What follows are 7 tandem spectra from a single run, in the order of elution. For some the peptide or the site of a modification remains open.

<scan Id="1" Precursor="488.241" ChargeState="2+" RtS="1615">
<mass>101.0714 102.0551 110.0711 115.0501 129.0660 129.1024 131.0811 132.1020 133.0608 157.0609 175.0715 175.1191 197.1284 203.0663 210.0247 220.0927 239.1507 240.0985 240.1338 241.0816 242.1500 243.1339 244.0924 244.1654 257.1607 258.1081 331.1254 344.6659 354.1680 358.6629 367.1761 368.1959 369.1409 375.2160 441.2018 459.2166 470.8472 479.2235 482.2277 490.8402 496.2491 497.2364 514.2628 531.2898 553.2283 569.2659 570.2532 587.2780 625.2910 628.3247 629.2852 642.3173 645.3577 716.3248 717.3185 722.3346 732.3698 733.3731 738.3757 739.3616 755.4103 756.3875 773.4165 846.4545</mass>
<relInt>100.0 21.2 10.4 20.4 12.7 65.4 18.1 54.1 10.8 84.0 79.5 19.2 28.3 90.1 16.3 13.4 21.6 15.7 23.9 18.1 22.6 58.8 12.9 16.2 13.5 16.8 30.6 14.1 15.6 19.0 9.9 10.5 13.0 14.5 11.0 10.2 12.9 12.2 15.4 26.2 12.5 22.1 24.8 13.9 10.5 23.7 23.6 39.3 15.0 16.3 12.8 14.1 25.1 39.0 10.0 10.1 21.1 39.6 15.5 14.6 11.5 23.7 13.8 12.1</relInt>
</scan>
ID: unidentified
Neutral mass: 974.467 Da

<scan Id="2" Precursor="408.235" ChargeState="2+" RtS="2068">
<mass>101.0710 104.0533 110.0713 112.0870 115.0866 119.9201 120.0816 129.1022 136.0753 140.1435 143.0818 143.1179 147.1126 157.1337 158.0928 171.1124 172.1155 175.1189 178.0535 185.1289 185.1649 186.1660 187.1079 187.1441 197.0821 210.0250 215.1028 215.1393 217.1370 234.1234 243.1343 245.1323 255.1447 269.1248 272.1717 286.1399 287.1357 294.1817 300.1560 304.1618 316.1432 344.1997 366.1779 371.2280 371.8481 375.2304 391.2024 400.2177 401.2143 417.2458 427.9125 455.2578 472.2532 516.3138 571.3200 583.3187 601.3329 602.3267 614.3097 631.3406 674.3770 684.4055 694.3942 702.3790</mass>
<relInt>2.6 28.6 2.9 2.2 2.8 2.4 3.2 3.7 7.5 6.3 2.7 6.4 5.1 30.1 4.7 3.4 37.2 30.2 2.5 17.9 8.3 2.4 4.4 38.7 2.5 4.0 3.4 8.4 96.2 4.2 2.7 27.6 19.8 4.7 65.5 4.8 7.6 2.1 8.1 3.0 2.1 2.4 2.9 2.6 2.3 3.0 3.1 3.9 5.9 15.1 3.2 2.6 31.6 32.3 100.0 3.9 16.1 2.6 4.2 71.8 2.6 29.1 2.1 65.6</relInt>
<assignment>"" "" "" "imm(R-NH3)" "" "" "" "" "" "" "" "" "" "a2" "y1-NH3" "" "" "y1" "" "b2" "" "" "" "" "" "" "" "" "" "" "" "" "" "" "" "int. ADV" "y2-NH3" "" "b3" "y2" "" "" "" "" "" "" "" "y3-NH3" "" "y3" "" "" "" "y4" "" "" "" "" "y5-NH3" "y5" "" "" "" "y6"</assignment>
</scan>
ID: IADVIER
Assignment confidence: 95%
Other possibilities: none in contention
Neutral mass: 814.455 Da; Order taken from the database: none

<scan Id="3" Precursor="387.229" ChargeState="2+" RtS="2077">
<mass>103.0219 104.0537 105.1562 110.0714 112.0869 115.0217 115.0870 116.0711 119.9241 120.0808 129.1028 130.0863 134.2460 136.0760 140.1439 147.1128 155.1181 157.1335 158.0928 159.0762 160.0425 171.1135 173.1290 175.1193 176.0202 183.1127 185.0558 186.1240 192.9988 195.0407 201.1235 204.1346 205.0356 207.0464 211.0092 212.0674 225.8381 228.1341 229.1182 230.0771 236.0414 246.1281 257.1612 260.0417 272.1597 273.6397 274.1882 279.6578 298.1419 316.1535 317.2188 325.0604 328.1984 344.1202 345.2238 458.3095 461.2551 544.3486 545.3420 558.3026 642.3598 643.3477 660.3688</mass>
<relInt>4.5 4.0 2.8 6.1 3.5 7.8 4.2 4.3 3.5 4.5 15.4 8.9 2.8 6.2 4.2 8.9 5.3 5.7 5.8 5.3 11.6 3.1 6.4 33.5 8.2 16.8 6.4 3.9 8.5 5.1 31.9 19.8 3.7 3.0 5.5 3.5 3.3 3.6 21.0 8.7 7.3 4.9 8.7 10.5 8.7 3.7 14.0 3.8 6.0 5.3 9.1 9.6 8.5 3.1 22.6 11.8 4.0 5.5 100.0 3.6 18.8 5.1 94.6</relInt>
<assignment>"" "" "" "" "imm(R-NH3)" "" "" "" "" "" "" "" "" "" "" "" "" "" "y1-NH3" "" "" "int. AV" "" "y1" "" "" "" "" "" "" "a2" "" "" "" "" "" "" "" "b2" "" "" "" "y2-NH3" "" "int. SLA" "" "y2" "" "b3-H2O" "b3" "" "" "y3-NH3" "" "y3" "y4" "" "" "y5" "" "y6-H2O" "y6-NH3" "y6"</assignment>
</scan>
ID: IDSLAVR
Assignment confidence: 98%
Other possibilities: none in contention
Neutral mass: 772.443 Da; Order taken from the database: none

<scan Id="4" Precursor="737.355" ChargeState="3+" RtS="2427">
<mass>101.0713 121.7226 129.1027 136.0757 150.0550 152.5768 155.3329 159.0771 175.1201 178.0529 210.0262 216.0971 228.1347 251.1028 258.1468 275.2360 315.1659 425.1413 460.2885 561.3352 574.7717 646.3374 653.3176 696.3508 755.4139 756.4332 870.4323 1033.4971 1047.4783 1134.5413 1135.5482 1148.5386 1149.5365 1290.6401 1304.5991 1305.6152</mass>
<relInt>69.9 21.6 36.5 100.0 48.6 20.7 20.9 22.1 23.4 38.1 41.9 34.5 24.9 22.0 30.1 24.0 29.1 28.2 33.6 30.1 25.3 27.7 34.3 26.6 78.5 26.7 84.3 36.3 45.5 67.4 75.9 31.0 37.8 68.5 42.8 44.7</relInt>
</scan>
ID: unidentified
Neutral mass: 2209.043 Da

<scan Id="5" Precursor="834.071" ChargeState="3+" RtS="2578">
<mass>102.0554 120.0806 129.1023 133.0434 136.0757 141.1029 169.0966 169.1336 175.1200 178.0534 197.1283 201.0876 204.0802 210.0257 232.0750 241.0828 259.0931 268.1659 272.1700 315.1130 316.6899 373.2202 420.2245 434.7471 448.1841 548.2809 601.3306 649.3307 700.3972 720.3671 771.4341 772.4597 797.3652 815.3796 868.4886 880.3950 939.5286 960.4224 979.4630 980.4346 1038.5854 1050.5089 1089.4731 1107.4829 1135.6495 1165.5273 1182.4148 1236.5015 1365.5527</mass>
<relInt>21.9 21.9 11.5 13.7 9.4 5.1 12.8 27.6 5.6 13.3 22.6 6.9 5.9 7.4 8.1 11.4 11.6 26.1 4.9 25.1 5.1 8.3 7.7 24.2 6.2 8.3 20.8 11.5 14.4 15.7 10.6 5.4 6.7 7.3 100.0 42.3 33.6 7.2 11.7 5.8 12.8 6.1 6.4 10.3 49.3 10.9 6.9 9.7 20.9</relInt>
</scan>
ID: unassigned
Neutral mass: 2499.191 Da

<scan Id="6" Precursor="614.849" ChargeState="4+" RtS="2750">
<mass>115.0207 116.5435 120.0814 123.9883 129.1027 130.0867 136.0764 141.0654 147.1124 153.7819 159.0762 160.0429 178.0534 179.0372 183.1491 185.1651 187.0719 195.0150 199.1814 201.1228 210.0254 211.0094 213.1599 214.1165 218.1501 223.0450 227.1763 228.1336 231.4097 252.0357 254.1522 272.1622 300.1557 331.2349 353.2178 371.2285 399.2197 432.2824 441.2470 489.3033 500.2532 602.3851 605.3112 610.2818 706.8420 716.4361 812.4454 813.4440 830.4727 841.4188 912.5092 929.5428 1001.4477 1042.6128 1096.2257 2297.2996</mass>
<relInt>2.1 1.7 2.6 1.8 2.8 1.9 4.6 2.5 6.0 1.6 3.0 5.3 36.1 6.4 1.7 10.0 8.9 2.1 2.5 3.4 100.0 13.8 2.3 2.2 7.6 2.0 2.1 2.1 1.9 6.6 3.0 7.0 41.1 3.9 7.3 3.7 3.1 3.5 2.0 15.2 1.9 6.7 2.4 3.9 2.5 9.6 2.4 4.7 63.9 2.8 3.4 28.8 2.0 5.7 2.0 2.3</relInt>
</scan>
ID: no peptide assigned
Neutral mass: 2455.367 Da
Part of the spectrum fits: ADLVNNLGTIAK (2+, m/z 614.85): y1 147.11, b2 187.07, y2 218.15, b3 300.16, y3 331.23, y4 432.28, y5 489.30, y6 602.39, y8 830.47, y9 929.54

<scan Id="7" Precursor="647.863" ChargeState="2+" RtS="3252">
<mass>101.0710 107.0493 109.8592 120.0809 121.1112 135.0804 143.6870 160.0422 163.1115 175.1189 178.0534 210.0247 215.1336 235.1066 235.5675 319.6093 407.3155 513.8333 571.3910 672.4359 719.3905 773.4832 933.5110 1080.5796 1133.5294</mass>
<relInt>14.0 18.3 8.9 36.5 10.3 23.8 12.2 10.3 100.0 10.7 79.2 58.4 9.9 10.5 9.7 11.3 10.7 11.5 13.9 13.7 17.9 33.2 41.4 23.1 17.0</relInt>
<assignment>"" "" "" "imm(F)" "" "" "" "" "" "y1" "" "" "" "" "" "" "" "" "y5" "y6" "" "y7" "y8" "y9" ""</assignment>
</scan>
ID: LTFC[Carbamidomethyl]TTGILLR
Assignment confidence: 99%
Other possibilities: none in contention
Neutral mass: 1293.711 Da; Order taken from the database: L1-T2, G7-L10

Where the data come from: The proteins were cleaved with trypsin. Acquisition details: instrument Q Exactive, fragmentation HCD.